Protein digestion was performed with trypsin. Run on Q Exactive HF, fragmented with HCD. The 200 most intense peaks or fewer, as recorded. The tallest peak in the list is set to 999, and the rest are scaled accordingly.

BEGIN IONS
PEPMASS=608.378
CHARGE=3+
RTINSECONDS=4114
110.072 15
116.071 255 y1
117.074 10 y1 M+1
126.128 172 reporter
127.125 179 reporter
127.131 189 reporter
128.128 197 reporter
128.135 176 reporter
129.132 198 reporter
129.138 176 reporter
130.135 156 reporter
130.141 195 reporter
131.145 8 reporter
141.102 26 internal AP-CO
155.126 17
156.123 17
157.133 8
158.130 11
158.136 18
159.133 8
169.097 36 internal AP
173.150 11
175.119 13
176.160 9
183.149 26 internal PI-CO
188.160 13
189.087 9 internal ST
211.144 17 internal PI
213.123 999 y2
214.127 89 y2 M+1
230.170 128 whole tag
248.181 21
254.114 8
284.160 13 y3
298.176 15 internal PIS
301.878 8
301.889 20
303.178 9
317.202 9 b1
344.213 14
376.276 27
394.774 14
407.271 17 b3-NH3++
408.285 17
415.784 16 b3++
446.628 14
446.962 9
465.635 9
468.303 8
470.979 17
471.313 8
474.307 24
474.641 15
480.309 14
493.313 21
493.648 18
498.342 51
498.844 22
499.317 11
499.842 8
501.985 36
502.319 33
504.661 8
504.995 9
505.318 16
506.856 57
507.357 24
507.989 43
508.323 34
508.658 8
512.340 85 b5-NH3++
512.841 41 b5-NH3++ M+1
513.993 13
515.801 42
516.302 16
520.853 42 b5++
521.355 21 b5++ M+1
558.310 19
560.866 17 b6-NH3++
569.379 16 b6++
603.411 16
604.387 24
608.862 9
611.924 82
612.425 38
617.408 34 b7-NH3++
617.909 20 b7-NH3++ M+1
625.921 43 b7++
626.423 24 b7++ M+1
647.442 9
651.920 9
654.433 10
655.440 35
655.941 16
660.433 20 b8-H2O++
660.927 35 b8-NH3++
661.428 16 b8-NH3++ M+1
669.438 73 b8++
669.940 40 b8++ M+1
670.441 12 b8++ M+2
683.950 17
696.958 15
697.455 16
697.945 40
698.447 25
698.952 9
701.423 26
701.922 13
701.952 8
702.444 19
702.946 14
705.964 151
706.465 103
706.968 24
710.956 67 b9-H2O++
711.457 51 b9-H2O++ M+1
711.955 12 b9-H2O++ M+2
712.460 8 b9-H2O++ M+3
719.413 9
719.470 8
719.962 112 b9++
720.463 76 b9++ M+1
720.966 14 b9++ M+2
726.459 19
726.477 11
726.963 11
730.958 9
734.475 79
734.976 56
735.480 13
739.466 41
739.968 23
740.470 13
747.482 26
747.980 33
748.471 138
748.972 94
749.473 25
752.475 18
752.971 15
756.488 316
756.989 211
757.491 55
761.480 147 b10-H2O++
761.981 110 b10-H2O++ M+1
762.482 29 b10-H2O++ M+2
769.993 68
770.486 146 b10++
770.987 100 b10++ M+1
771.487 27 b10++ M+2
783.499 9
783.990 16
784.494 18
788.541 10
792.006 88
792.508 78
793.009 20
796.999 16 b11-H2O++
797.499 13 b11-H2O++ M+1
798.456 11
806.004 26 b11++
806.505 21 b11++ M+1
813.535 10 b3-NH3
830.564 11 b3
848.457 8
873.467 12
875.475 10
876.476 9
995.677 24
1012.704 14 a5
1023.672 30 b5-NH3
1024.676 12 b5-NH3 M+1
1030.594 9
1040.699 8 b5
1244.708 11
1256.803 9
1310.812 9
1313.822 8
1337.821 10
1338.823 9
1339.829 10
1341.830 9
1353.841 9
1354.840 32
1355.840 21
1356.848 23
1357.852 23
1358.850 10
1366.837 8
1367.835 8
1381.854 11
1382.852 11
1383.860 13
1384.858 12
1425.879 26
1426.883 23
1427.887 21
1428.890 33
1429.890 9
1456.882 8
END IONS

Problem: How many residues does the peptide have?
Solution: Length: 13 residues.

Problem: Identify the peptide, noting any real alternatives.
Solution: [TMT6plex]-SK[TMT6plex]RPIPISTTAPP (almost certain, 99%)